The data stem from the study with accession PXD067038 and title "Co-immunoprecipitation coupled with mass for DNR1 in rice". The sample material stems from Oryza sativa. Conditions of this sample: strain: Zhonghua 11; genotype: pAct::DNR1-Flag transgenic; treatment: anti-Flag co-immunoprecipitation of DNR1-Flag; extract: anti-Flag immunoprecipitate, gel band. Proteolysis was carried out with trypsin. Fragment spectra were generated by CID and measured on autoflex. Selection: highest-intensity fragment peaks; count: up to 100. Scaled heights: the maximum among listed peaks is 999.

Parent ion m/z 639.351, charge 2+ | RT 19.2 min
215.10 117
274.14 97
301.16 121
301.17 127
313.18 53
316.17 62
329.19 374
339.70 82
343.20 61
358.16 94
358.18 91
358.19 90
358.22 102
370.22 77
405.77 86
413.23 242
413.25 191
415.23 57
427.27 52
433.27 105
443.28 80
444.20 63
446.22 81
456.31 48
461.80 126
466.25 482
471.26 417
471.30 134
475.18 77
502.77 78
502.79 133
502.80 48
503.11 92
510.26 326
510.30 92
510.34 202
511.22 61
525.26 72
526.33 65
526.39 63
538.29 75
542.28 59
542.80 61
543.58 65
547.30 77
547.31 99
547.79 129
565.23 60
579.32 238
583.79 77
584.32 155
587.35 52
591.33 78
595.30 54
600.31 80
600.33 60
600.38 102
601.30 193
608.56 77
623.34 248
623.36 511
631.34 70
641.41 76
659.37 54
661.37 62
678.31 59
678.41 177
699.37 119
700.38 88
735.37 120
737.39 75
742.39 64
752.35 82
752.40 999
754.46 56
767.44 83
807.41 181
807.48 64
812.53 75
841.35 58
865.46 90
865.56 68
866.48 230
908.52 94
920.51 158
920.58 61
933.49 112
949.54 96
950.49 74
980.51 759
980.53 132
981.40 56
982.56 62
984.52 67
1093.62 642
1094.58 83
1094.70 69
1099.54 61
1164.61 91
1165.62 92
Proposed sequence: Q[-17.0265]FVLEVLHPGR
How sure: doubtful, 30%
Runners-up: Q[-17.0265]FVLEVIHPGR (doubtful, 30%); LALDLEIATYR (doubtful, 20%)
Annotated peaks (best match): 466.25 [y4] | 471.26 [b4] | 329.19 [y3] | 678.41 [y6] | 920.51 [y8] | 699.37 [b6] | 510.30 [y9^2] | 358.18 [b3] | 339.70 [y6^2] | 600.31 [b5] | 661.37 [y6-NH3]